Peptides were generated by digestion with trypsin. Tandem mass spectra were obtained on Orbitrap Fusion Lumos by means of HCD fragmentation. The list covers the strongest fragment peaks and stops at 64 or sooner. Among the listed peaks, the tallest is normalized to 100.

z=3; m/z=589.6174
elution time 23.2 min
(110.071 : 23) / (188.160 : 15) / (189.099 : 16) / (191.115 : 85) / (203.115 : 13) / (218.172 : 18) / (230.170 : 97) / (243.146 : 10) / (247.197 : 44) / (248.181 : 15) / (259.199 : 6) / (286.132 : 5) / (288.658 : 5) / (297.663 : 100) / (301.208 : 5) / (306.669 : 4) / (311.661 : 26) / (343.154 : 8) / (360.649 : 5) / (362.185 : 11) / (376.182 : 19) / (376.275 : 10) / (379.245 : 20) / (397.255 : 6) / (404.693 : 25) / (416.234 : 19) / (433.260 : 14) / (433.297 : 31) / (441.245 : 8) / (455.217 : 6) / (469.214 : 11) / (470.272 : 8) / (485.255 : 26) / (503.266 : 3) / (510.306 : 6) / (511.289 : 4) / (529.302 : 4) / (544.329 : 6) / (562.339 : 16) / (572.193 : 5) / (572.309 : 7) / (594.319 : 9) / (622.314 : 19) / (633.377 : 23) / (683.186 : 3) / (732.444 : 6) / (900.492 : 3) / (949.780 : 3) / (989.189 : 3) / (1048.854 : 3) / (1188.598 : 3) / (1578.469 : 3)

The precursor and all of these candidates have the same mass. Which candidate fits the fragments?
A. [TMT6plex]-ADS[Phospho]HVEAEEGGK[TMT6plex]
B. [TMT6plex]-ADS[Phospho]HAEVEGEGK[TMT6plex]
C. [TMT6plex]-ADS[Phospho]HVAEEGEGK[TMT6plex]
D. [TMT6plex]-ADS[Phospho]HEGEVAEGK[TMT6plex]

D

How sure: 99%
Annotation: H immonium = 110.071; whole tag = 230.170; b1 = 301.208; b4-H3PO4++ = 311.661; b4++ = 360.649; b5-H3PO4++ = 376.182; y1 = 376.275; b6-H3PO4++ = 404.693; b2 = 416.234; y2 = 433.297; b7-H3PO4++ = 469.214; b3-H3PO4 = 485.255; y3-H2O = 544.329; y3 = 562.339; b4-H3PO4 = 622.314; y4 = 633.377; y5 = 732.444; y7-H2O = 900.492